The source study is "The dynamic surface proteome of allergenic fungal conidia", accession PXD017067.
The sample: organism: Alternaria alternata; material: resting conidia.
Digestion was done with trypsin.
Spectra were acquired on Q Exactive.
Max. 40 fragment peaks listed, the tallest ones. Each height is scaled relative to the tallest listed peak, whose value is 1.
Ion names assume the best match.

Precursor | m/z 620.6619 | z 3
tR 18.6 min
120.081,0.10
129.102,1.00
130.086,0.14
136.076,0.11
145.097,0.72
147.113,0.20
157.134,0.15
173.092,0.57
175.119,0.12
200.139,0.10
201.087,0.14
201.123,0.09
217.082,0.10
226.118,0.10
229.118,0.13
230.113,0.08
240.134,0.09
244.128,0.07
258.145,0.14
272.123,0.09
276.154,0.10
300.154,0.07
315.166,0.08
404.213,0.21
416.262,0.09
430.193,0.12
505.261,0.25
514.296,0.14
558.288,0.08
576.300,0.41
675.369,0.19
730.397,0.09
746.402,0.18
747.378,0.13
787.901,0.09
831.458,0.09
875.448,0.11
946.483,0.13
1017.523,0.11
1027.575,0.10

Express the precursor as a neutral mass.
The value is 1858.964 Da, the product of (m/z − 1.00728) and 3.

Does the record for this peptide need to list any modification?
Nope.

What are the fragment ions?
147.113: y1 +K
276.154: y2 +E
404.213: y4 +GA
505.261: y5 +T
576.300: y6 +A
675.369: y7 +V
746.402: y8 +A
875.448: y9 +E
946.483: y10 +A
1017.523: y11 +A
730.397: y15^2
787.901: y16^2 +D
173.092: b2 +TA
129.102: y1-H2O
130.086: y1-NH3
258.145: y2-H2O
244.128: y5-H2O^2
558.288: y6-H2O
145.097: a2
200.139: int(AK)
201.087: int(AE)
201.123: int(ID-CO)
229.118: int(ID)
230.113: int(ATG)
272.123: int(AAE)
300.154: int(AID)
315.166: int(DAK)
430.193: int(DAKD)

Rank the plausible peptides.
TAIDAKDKAAEAVATGAEK
Match confidence: firm, 99%